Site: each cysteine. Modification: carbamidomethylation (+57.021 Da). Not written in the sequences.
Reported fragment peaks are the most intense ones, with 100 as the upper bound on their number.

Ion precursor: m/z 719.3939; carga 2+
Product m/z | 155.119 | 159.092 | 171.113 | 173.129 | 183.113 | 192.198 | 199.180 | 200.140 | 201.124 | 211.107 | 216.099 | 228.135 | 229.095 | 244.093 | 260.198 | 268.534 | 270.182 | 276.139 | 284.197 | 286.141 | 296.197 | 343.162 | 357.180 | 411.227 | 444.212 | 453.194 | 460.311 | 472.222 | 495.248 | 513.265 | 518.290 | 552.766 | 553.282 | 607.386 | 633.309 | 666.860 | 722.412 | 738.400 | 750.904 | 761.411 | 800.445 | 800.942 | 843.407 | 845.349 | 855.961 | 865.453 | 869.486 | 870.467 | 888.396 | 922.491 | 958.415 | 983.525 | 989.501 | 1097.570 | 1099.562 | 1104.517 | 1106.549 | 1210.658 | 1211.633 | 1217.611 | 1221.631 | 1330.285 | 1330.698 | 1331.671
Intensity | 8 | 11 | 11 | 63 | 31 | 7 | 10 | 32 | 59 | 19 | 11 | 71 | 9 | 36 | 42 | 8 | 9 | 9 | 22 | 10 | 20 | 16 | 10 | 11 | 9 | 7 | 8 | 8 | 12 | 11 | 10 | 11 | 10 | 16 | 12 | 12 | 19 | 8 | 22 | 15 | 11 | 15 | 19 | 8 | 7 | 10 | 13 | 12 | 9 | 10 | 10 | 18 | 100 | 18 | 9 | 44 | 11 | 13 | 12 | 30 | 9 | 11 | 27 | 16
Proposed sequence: INLNNFDFSLLK (0.99)
Calculated monoisotopic mass: 1436.7664 Da | Precursor error: +4.8 ppm | Intensity explained: 23% | Bonds covered: 8 of 11 | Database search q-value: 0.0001 | Neutral mass: 1436.773 Da | Order not fixed by the main ion series: I1-N2, S9-L10, L11-K12
What each peak is: {"200.140": "a2+", "211.107": "b2-NH3+", "228.135": "b2+", "260.198": "y2+", "460.311": "y4+", "607.386": "y5+", "722.412": "y6+", "869.486": "y7+", "983.525": "y8+", "1097.570": "y9+", "1210.658": "y10+"}
Looks chimeric with: LSINEVGLLIDPMKDEELK (3+, m/z 719.39): b2+ 201.124, y5+ 633.309, y6+ 761.411, y8+ 989.501, y10+ 1217.611, y11+ 1330.698

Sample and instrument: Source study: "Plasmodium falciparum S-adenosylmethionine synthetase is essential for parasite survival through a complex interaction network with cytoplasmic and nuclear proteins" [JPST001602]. Experimental condition: organism: Plasmodium falciparum; strain: NF54; extract: streptavidin pull-down of biotinylated proteins; method: nanoLC-MS/MS Orbitrap Exploris 480 DDA positive mode. Protein cleavage by trypsin. Fragmentation = HCD.